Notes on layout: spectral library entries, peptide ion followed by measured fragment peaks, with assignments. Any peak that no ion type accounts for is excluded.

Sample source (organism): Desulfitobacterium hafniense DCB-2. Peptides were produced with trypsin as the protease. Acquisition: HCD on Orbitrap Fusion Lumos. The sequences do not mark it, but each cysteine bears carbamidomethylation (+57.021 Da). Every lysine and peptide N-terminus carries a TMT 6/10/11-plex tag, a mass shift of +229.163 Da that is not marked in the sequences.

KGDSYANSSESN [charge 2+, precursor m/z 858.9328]
597.835|100.0(b7 2+) 540.812|69.0(b6 2+) 641.351|66.0(b8 2+) 220.095|65.5(y2) 675.861|63.8(b9-H2O 2+) 759.483|57.0(b3) 632.346|55.3(b8-H2O 2+) 981.586|52.4(a5)
133.062|49.5(y1) 1194.664|49.5(b7) 749.388|38.7(b10 2+) 203.068|35.7(y2-NH3) 1080.619|34.0(b6) 1009.577|31.8(b5) 230.172|30.3(tag ion) 1052.626|29.2(a6)
587.433|28.5(b1) 217.083|21.5(int. SE) 202.084|17.1(y2-H2O) 792.905|16.0(b11 2+) 740.383|15.6(b10-H2O 2+) 199.073|13.9(int. SE-H2O)
Posterior probability: 0.99

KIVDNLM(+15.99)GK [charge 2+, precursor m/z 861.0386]
829.040|100.0(precursor-CH4SO 2+) 914.614|35.0(b4) 230.172|29.3(tag ion) 587.433|21.4(b1) 1028.658|15.9(b5) 743.466|15.4(y5-CH4SO) 1113.747|10.9(a6) 700.518|10.2(b2)
433.301|10.0(y2) 1070.649|8.9(y8-CH4SO) 516.338|8.8(y3-CH4SO) 1141.742|8.0(b6) 957.563|7.3(y7-CH4SO) 559.437|7.0(a1) 799.586|6.9(b3) 858.494|6.2(y6-CH4SO)
1000.663|6.0(a5) 672.522|5.6(a2) 1224.780|5.3(b7-CH4SO) 376.279|4.3(y1) 629.423|3.7(y4-CH4SO) 771.591|3.7(a3) 457.811|3.1(b4 2+) 514.833|2.1(b5 2+)
1281.802|1.9(b8-CH4SO) 807.465|1.8(y5) 886.620|1.5(a4)
Posterior probability: 0.99

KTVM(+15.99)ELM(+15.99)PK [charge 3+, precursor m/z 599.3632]
473.332|100.0(y2) 230.172|62.0(tag ion) 556.369|37.8(y3-CH4SO) 394.279|28.2(b3 2+) 376.278|27.7(y1) 578.030|26.2(precursor-CH4SO 3+) 344.744|18.9(b2 2+) 532.319|17.4(b5 2+)
999.631|15.2(b5-CH4SO) 588.861|12.4(b6 2+) 1112.715|9.8(b6-CH4SO) 669.454|9.8(y4-CH4SO) 587.432|9.0(b1) 237.169|8.3(y2 2+) 620.368|7.7(y3) 798.499|7.3(y5-CH4SO)
467.796|6.7(b4 2+) 358.268|6.4(y1-H2O) 294.219|6.0(b1 2+) 759.554|6.0(a3)
Posterior probability: 0.99

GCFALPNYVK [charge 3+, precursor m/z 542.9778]
665.333|100.0(b4) 376.279|66.0(y1) 594.295|61.3(b3) 475.348|43.8(y2) 447.226|34.9(b2) 778.418|33.7(b5) 212.105|31.9(int. PN) 638.413|31.1(y3)
637.338|29.6(a4) 566.301|26.6(a3) 752.456|23.8(y4) 849.509|21.9(y5) 230.172|17.6(tag ion) 750.423|14.0(a5) 136.077|11.8(immonium Y) 120.082|11.3(immonium F)
429.217|9.6(b2-H2O) 375.169|9.2(int. PNY) 419.231|7.5(a2) 184.109|7.3(int. PN-CO) 735.430|6.0(y4-NH3) 832.484|5.9(y5-NH3) 989.514|4.9(b7) 250.121|3.9(int. NY-CO)
425.259|3.6(y5 2+) 287.194|3.3(b1) 278.116|1.5(int. NY) 359.252|1.4(y1-NH3)
Posterior probability: 0.99